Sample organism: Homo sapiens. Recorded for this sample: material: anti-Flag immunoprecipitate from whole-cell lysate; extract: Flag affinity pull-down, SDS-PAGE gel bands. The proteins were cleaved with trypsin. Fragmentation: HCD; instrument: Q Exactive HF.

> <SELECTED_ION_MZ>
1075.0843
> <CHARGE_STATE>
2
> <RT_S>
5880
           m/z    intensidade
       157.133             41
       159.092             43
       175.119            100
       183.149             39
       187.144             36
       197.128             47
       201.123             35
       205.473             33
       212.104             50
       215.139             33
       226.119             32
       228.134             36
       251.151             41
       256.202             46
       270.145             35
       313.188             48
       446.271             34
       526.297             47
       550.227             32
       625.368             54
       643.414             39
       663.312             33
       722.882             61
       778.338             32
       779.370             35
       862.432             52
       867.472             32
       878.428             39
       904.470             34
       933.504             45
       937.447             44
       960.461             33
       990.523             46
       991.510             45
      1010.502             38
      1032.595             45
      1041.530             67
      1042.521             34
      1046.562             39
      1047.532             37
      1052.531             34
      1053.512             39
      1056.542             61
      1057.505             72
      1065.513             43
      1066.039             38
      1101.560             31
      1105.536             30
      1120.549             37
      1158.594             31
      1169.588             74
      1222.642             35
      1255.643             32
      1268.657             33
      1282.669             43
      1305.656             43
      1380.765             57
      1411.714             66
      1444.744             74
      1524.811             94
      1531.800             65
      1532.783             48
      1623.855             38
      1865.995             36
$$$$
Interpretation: (cam)-LINQVLELQHTLEDLSAR
Probability correct: 70%
Lower-ranked matches: another sequence or form, 30%
Peak labels: 175.119: y1 | 1524.811: y13 | 1169.588: y10 | 1041.530: y9 | 1411.714: y12 | 625.368: b5 | 526.297: b4 | 256.202: a2 | 1282.669: y11 | 1623.855: y14 | 446.271: y4 | 904.470: y8 | 867.472: y15-H2O²⁺